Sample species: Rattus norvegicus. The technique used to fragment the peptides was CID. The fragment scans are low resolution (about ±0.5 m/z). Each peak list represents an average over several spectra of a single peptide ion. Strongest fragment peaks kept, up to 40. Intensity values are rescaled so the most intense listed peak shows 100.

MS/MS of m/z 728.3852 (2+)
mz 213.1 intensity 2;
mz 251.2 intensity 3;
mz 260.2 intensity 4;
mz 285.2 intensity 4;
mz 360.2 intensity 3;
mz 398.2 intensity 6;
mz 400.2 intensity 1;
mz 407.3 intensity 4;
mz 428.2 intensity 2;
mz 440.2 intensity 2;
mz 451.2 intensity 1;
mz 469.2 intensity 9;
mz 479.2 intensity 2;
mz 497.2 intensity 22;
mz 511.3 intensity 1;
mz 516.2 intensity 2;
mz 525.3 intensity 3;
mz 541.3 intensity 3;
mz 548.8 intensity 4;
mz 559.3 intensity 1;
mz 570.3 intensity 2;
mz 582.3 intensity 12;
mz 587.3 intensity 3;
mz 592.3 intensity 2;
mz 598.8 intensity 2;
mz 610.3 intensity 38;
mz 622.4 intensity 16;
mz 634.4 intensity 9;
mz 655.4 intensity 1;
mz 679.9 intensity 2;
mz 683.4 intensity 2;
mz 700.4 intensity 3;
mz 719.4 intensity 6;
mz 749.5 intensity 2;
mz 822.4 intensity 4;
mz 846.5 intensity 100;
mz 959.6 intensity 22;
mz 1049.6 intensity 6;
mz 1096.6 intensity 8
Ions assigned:
mz,ion
260.2,y2
407.3,y3
634.4,y5
846.5,y7
959.6,y8
1096.6,y9
548.8,y9++
622.4,y10++
679.9,y11++
213.1,b2
360.2,b3
497.2,b4
610.3,b5
822.4,b7
1049.6,b9
525.3,b9++
598.8,b10++
479.2,b4-H2O
592.3,b5-H2O
469.2,a4
582.3,a5
719.4,precursor-H2O++
Peptide call: PDFHIPDNLFLK (99%)
Mods: none
Elemental formula: C70H102N16O18
Explained intensity: 88%
Protein match: Apolipoprotein B-100 (Apob, Q7TMA5)
Protein's organism: Rattus norvegicus